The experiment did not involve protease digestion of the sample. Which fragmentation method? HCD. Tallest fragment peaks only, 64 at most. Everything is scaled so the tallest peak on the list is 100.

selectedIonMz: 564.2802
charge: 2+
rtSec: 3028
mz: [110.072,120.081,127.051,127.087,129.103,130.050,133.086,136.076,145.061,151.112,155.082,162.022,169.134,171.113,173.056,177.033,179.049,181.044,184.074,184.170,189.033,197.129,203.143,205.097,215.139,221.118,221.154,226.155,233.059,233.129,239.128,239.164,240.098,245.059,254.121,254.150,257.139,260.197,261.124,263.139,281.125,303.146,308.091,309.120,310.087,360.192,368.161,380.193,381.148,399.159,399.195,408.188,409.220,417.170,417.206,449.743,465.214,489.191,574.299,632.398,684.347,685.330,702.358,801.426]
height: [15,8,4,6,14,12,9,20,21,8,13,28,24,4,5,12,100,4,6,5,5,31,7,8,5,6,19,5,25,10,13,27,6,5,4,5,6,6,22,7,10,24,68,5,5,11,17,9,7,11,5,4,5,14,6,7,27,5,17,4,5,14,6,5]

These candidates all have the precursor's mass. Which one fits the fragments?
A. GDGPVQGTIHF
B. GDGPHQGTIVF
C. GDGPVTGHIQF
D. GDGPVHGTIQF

Result: A, GDGPVQGTIHF. Ion matches (b and y): 6 for A, 3 for B, 4 for C and 4 for D.

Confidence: high
Fragment ions:
303.146 → y2
145.061 → a2
574.299 → y5
110.072 → immonium H
685.330 → y6-NH3
120.081 → immonium F
449.743 → y8^2
702.358 → y6
173.056 → b2
801.426 → y7
309.120 → b4-H2O
684.347 → y6-H2O
408.188 → b5-H2O